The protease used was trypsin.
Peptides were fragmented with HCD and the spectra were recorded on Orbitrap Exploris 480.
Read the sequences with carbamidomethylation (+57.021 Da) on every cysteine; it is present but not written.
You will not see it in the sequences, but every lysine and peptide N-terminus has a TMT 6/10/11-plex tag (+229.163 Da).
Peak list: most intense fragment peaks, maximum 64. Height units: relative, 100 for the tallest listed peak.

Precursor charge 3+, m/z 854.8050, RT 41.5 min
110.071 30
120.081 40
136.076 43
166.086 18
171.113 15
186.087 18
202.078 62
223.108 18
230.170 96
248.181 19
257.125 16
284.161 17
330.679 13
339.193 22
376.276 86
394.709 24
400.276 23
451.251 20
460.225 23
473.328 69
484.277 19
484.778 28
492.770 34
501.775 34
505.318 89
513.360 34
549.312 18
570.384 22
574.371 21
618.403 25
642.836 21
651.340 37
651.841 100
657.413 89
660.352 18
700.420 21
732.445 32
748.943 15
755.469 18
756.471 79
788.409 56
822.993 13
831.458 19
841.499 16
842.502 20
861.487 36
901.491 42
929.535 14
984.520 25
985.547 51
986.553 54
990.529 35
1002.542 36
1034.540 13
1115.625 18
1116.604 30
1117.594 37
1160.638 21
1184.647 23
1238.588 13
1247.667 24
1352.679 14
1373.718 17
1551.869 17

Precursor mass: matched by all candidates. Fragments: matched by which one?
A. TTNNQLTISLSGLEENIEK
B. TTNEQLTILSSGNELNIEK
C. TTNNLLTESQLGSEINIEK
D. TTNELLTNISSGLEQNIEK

A, TTNNQLTISLSGLEENIEK. Matched b and y ion counts: 15 for A, 6 for B, 7 for C and 6 for D.

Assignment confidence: 0.99
Fragment matches: tag ion 230.170; y1 376.276; y2 505.318; y3 618.403; b4 660.352; y4 732.445; b5 788.409; y13++ 831.458; y5 861.487; b6 901.491; y6 990.529; b7 1002.542; b8 1115.625; y18++ 1116.604; y8 1160.638; b9-H2O 1184.647; y9 1247.667